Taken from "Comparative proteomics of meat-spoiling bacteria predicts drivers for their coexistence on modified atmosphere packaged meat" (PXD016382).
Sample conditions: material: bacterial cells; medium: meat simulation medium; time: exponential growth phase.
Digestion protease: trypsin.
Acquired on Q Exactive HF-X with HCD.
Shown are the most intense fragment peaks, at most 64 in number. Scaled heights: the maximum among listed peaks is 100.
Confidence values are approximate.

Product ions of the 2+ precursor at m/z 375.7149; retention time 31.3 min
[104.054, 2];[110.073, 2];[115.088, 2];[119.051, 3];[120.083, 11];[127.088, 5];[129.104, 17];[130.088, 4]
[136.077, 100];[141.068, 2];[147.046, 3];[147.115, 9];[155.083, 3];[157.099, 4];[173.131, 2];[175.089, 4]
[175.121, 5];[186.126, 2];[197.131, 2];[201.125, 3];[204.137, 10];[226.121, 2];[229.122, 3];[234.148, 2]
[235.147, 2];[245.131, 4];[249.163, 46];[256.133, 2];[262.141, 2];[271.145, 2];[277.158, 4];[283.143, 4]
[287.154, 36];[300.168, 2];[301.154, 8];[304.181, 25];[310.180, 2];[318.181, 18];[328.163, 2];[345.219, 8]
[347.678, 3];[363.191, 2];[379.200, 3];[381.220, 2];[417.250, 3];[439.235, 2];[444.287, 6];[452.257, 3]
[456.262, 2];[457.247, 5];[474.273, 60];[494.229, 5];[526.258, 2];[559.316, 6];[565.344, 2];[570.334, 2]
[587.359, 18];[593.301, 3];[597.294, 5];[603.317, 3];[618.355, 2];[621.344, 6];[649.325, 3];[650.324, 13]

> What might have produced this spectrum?
YLGVNGK
Reliability: 0.99
Other candidates: none

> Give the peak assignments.
y1-H2O at 129.104 | y1-NH3 at 130.088 | Y immonium at 136.077 | y1 at 147.115 | GV internal at 157.099 | y2-H2O at 186.126 | y2 at 204.137 | a2 at 249.163 | GVN internal at 271.145 | b2 at 277.158 | y3-H2O at 300.168 | y3-NH3 at 301.154 | y3 at 318.181 | GVNG internal at 328.163 | y4 at 417.250 | y5-NH3 at 457.247 | y5 at 474.273 | y6-NH3 at 570.334 | y6 at 587.359

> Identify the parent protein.
Glycine--tRNA ligase alpha subunit (glyQ, A0ABS7V3V8, Leuconostoc gelidum), residues 301 to 307 (shared; other genes: 1).

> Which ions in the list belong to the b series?
b2.

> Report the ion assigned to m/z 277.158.
It is b2 at m/z 277.158: the first 2 residues (YL), charge 1+.

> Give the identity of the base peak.
Peak at m/z 136.077, assigned Y immonium: the immonium ion of tyrosine.